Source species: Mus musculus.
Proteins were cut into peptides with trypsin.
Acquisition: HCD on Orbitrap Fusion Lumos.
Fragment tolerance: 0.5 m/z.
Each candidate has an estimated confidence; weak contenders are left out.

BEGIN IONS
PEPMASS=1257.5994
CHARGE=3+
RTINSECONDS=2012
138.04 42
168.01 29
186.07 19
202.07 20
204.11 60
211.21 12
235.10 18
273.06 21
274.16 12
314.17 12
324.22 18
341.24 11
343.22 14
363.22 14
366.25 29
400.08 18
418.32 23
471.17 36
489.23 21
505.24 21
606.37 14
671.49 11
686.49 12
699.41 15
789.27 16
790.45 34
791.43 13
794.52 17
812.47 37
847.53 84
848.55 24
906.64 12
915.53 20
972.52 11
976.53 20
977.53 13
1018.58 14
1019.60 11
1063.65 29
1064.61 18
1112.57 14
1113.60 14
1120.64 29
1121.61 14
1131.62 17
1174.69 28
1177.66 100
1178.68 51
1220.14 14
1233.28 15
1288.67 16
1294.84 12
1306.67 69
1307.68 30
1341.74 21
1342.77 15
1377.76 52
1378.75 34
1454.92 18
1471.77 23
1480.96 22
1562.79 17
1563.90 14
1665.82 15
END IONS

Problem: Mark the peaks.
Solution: y4 at 418.32, y5 at 505.24, y6 at 606.37, y8 at 790.45, y9 at 847.53, y10 at 976.53, y11 at 1063.65, y12 at 1120.64, y13 at 1177.66, y14 at 1306.67, y15 at 1377.76, y17 at 1562.79, y18 at 1665.82, b3 at 202.07, b4 at 273.06, b6 at 489.23, b8 at 699.41, b9 at 812.47, b12 at 1174.69, b15 at 1471.77, b24²⁺ at 1233.28, b6-H2O at 471.17, b9-H2O at 794.52, b14-NH3 at 1341.74, a11 at 1018.58, y3-H2O or b5-NH3 at 343.22, y14-H2O or b25-H2O²⁺ at 1288.67, y8+i at 791.43, y9+i at 848.55, y10+i at 977.53, y11+i at 1064.61, y12+i at 1121.61, y13+i at 1178.68, y14+i at 1307.68, b14-NH3+i at 1342.77, y15+i at 1378.75, y17+i at 1563.90

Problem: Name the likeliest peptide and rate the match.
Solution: SGGASEPLLPHQPSLETQLYCGQAEGGSEGPSTSGTLK
Confidence: almost certain